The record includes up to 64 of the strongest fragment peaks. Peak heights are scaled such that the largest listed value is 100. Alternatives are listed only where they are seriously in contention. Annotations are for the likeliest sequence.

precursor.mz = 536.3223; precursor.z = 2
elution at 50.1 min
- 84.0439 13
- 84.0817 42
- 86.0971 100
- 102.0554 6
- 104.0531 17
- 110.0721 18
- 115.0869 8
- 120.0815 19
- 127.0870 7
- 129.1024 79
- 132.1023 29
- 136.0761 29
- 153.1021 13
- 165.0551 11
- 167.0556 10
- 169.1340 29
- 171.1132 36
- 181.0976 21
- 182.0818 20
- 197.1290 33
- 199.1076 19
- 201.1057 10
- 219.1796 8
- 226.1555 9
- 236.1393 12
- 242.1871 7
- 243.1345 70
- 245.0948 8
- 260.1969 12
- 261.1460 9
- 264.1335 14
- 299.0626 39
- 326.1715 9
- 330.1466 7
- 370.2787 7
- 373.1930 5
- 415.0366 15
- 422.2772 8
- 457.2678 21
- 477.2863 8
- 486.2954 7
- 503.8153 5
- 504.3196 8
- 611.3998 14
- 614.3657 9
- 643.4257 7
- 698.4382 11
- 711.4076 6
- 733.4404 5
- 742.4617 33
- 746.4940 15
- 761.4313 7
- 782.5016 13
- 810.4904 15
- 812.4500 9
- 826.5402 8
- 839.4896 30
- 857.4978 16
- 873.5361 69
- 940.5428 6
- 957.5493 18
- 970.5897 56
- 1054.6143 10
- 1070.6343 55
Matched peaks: 132.1023 (y1 +I), 260.1969 (y2 +K), 643.4257 (y5 +RIN), 873.5361 (y7 +MV), 970.5897 (y8 +P), 199.1076 (b2 +TP), 330.1466 (b3 +M), 812.4500 (b7), 940.5428 (b8 +K), 242.1871 (y2-H2O), 477.2863 (y8-NH3(2+)), 181.0976 (b2-H2O), 171.1132 (a2), 84.0817 (K-NH3 immonium), 86.0971 (L/I immonium), 104.0531 (M immonium)
Hits:
* TPMVRINKI (99%)
Formula: C47H86N14O12S; Monoisotopic mass: 1070.6270 Da; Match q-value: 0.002; Protein match: Cystathionine beta-synthase (CBS, P35520); Residues: 87-95; Order not fixed by the main ion series: R5-N7

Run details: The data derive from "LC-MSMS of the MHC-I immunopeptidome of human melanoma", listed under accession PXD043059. The sample comes from Homo sapiens. The sample: extract: MHC class I immunoprecipitated peptides. Protease treatment was omitted before the peptides were measured. Spectra were acquired on orbitrap.